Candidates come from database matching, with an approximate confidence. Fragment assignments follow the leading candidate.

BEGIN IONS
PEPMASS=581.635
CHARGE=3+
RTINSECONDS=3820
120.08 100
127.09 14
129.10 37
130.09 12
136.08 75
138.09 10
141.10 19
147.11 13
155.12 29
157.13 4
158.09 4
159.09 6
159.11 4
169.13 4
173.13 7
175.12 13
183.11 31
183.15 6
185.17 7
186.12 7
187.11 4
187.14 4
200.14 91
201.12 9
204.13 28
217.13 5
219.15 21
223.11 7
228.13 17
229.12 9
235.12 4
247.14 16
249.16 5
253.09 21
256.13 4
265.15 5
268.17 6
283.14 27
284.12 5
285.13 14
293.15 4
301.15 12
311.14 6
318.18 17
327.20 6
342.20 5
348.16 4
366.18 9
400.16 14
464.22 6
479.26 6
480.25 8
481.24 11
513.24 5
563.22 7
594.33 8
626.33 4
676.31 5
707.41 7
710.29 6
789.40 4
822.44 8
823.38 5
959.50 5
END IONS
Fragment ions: 147.11 = y1, 204.13 = y2, 318.18 = y3, 481.24 = y4, 594.33 = y5, 707.41 = y6, 822.44 = y7, 959.50 = y8, 480.25 = y8++, 228.13 = b2, 327.20 = b3, 129.10 = y1-H2O, 130.09 = y1-NH3, 186.12 = y2-H2O, 187.11 = y2-NH3, 301.15 = y3-NH3, 464.22 = y4-NH3, 200.14 = a2, 201.12 = DI-CO internal, 219.15 = VF-CO internal, 229.12 = DI internal, 247.14 = VF internal, 253.09 = HD internal, 283.14 = FY-CO internal, 285.13 = FH internal, 311.14 = FY internal, 342.20 = DIL internal, 366.18 = HDI internal, 400.16 = FHD internal, 479.26 = HDIL internal, 513.24 = FHDI internal, 563.22 = YFHD internal, 120.08 = Imm-F, 136.08 = Imm-Y
Interpretation: NLVFYFHDILYNGK
Posterior probability: 0.99
PTMs: none
Chemical formula: C85H119N19O21
Theoretical neutral mass: 1741.8828 Da
Share of listed intensity explained: 73%
Backbone bonds with an ion: 10 of 13
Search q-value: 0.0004
Residues whose order the peaks leave open: N1-L2, F4-F6

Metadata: Proteolysis: trypsin. Peptides were fragmented with HCD.